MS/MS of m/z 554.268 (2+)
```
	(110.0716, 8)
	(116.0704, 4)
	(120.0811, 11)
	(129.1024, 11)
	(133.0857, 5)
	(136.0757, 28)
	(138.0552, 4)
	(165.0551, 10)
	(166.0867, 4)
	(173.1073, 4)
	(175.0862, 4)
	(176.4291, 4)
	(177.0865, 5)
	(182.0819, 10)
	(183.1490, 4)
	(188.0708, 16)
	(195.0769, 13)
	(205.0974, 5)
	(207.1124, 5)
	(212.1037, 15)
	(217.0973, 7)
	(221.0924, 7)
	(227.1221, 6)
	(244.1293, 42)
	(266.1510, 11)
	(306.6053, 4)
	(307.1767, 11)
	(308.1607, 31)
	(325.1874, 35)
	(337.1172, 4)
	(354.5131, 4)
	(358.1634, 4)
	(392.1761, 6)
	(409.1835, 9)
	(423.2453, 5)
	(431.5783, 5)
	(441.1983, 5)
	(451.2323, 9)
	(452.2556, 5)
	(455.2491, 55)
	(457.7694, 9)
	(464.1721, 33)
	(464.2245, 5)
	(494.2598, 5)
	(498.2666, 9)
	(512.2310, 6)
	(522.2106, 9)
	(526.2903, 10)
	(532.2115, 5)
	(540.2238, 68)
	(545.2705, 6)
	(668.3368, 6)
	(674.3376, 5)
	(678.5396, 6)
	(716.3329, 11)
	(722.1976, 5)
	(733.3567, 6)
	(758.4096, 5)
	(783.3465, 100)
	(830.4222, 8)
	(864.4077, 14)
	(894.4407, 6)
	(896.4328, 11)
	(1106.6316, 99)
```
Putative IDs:
1. NPLPSSHMPGA, 0.99
Modifications: none
Formula: C47H74N14O15S
Explained intensity: 44%
Protein's organism: Homo sapiens
Measured neutral mass: 1106.521 Da
Fragment annotation:
- y3, 244.1293
- y5, 512.2310
- y8, 783.3465
- y8²⁺, 392.1761
- y9, 896.4328
- b2, 212.1037
- b3, 325.1874
- b7, 733.3567
- b8, 864.4077
- b2-NH3, 195.0769
- b3-H2O, 307.1767
- b3-NH3, 308.1607
- b7-NH3, 716.3329
- int. PSSH, 409.1835
- int. PSSHM, 540.2238
- H immonium, 110.0716

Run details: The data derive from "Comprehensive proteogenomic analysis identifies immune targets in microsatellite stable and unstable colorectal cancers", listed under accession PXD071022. The sample derives from Homo sapiens. Sample details: material: primary tumor tissue (colon); clinical group: colorectal adenocarcinoma; extract: HLA class I peptides (W6/32 immunoprecipitation). Peptides analyzed as is, no protease digest. Note that the instrument was Orbitrap Ascend.